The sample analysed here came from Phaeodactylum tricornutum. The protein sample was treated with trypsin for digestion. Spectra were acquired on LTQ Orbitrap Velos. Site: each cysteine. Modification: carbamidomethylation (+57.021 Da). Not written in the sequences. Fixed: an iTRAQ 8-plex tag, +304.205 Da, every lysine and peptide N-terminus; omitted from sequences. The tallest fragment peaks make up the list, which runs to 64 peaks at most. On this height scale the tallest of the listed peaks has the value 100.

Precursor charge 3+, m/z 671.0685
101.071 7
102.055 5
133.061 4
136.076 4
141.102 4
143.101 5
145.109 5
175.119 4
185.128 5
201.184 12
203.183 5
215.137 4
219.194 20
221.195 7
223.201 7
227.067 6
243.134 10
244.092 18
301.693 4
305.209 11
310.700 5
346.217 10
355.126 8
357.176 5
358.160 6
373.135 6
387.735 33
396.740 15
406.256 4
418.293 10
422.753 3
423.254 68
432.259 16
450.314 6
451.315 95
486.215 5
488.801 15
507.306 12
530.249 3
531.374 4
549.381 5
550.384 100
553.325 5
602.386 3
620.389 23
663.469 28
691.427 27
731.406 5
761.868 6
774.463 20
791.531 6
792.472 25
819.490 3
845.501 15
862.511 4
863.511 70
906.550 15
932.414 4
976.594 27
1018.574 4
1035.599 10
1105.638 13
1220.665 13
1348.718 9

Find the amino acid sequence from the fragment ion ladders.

The precursor, m/z 671.0685 with charge state 3+, has neutral mass 2010.184 Da.

y series, C-terminal end first, starting from the mass of water plus a proton (19.018):
y1 451.315: +432.297 = K(+304.21)
y2 550.384: +99.069 = V
y3 663.469: +113.085 = L/I
y4 791.531: +128.062 = Q
y5 906.550: +115.019 = D
y6 1035.599: +129.049 = E
MH+ exceeds the last y ion by 975.59, corresponding to an open gap

From a start of one proton (1.007), the b ions read from the N-terminal end:
b1 406.256: +405.249 = T with the terminal +304.21
b2 507.306: +101.050 = T
b3 620.389: +113.083 = L/I
b4 691.427: +71.038 = A
b5 792.472: +101.045 = T
b6 863.511: +71.039 = A
b7 976.594: +113.083 = L/I
b8 1105.638: +129.044 = E
b9 1220.665: +115.027 = D
b10 1348.718: +128.053 = Q
(MH+ - H2O) less the final b ion: 644.46 = an open gap

The matching peptide is TTIATALEDQLVK; 2010.182 Da is its calculated mass. Telling L from I takes more than these masses.

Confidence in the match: very strong, 99%
Labelled peaks: 101.071 = Q immonium | 102.055 = E immonium | 185.128 = int IA | 215.137 = int TI | 243.134 = int LE | 244.092 = int DQ | 305.209 = tag ion | 355.126 = int EDQ-H2O | 357.176 = int DQL | 358.160 = int LED | 373.135 = int EDQ | 406.256 = b1 | 451.315 = y1 | 486.215 = int LEDQ | 507.306 = b2 | 550.384 = y2 | 602.386 = b3-H2O | 620.389 = b3 | 663.469 = y3 | 691.427 = b4 | 774.463 = b5-H2O | 791.531 = y4 | 792.472 = b5 | 845.501 = b6-H2O | 863.511 = b6 | 906.550 = y5 | 976.594 = b7 | 1018.574 = y6-NH3 | 1035.599 = y6 | 1105.638 = b8 | 1220.665 = b9 | 1348.718 = b10